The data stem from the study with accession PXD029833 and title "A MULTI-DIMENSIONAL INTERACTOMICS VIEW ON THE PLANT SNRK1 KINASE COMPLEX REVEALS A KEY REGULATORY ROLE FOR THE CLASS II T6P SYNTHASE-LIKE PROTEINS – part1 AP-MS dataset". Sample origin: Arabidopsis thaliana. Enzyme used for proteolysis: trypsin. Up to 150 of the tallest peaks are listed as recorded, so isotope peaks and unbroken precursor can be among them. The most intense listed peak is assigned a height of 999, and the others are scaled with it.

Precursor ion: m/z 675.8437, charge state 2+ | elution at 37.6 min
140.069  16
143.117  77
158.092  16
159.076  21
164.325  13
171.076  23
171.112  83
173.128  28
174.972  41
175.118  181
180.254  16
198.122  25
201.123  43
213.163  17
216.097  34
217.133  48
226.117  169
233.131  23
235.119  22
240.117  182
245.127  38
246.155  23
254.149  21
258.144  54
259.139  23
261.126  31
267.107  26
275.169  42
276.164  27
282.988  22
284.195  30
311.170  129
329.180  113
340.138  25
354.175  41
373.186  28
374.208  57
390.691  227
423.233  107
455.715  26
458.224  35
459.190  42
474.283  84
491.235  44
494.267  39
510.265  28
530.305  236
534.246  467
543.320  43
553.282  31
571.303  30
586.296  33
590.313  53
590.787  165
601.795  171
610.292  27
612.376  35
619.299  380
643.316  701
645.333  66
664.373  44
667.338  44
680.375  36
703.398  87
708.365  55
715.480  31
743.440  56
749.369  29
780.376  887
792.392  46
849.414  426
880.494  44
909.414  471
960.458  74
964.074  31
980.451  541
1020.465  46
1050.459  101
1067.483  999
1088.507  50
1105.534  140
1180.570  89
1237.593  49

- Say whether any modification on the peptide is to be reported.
  No modification to report.

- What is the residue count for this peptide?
  12 residues long.

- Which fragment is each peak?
  y1 +R at 175.118, y2 +T at 276.164, y3 +F at 423.233, y4 +Y at 586.296, y5 +G at 643.316, y6 +H at 780.376, y6^2 at 390.691, y7 +E at 909.414, y8 +A at 980.451, y9 +S at 1067.483, y9^2 at 534.246, y10 +I at 1180.570, y10^2 at 590.787, y11 +G at 1237.593, y11^2 at 619.299, b2 +LG at 171.112, b3 +I at 284.195, b6 +SAE at 571.303, b7 +H at 708.365, y1-NH3 at 158.092, y2-NH3 at 259.139, y9-NH3 at 1050.459, y11-H2O^2 at 610.292, a2 at 143.117, int(SA) at 159.076, int(IS-CO) at 173.128, int(IS) at 201.123, int(GIS) at 258.144, int(EH) at 267.107, int(GISA) at 329.180

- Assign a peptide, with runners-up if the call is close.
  {"LGISAEHGYFTR": "near certain"}